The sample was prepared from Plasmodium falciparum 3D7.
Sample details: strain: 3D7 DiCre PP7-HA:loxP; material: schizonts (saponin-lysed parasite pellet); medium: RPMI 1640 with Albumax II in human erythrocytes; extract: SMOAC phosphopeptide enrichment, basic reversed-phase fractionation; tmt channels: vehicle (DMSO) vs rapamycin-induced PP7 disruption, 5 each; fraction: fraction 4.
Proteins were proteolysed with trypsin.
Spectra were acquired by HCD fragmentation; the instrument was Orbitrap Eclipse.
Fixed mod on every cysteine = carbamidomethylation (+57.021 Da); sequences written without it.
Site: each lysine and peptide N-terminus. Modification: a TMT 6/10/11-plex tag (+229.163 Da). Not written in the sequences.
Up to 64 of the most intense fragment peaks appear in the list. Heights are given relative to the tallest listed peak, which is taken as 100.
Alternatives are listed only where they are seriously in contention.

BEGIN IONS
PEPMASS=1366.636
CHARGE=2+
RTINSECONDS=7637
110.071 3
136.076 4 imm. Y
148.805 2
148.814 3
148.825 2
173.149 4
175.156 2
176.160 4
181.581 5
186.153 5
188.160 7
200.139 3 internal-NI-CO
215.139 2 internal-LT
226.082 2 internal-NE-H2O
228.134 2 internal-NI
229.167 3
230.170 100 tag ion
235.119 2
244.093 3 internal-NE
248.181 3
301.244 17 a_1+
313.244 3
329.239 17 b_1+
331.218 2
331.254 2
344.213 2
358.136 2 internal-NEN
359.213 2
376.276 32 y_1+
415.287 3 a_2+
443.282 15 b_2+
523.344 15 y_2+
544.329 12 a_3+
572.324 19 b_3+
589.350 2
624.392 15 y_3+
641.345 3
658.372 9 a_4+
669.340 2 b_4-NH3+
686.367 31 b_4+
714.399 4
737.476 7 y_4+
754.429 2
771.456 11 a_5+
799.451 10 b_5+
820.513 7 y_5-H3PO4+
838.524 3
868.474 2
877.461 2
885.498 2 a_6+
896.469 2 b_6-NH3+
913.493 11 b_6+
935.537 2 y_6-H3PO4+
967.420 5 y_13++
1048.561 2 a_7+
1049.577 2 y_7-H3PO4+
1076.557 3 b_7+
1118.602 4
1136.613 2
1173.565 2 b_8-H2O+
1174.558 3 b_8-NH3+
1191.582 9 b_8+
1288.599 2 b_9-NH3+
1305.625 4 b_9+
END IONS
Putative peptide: VNENINYDNIS[Phospho]NDT[Phospho]LTFK (99%)
Explained intensity: 83%
Protein's organism: Plasmodium falciparum